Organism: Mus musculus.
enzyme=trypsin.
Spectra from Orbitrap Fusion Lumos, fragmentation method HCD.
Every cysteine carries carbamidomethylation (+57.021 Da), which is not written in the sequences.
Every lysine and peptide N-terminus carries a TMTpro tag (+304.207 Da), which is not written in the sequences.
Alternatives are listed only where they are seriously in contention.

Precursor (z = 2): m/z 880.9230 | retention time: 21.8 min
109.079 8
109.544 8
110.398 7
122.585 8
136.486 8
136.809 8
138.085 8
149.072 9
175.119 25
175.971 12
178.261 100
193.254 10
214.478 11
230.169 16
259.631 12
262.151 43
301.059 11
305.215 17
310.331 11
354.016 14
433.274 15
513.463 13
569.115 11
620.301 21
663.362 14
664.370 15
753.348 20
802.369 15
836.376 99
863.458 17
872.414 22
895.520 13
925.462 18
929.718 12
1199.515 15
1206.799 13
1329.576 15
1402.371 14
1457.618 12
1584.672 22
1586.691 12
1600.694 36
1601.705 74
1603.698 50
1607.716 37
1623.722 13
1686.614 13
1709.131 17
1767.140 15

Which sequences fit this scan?
QETFDSETQESR
How sure: fairly high, 90%

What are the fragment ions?
175.119 -> y(1)+, 262.151 -> y(2)+, 305.215 -> tag ion, 433.274 -> b(1)+, 620.301 -> y(5)+, 663.362 -> b(3)+, 836.376 -> y(7)+, 872.414 -> p-NH3++, 925.462 -> b(5)+, 1199.515 -> y(10)+

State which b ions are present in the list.
b1, b3 and b5.